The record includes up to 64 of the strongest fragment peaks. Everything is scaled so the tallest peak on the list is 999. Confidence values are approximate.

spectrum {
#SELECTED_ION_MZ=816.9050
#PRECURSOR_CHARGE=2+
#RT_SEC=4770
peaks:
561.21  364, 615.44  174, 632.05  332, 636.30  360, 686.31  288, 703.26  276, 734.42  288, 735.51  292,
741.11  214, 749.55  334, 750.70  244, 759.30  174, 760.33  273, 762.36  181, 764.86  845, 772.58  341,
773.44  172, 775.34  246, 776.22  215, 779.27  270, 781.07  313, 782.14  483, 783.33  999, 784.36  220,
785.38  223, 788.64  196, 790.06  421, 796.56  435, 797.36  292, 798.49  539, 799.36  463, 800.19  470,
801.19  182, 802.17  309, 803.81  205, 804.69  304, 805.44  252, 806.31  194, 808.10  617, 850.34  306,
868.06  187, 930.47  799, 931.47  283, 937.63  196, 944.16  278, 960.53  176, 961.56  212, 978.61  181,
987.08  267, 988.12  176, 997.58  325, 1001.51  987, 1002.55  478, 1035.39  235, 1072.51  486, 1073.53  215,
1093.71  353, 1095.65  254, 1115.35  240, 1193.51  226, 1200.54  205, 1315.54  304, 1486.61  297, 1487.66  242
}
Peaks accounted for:
b5: 561.21
y5: 636.30
b7-NH3: 686.31
b7: 703.26
y6: 783.33
y6 iso1: 784.36
parent-H2O^2: 808.10
b8: 850.34
y7: 930.47
y7 iso1: 931.47
b9: 997.58
y8: 1001.51
y8 iso1: 1002.55
y9: 1072.51
y9 iso1: 1073.53
y10: 1200.54
y11: 1315.54
b13: 1486.61
b13 iso1: 1487.66
Possible peptides:
* FAVDQAAFFDQFVK (0.99)
Modifications: none | Elemental formula: C79H109N17O21 | Monoisotopic mass: 1631.7984 Da | Matched intensity: 39% | Bonds covered: 8 of 13 | Measured neutral mass: 1631.795 Da | Residues the ladder does not order: F1-V3, D10-V13

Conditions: The digestion used trypsin. Precursor fragmentation: CID. Expect fragment mass errors of up to 0.5 m/z.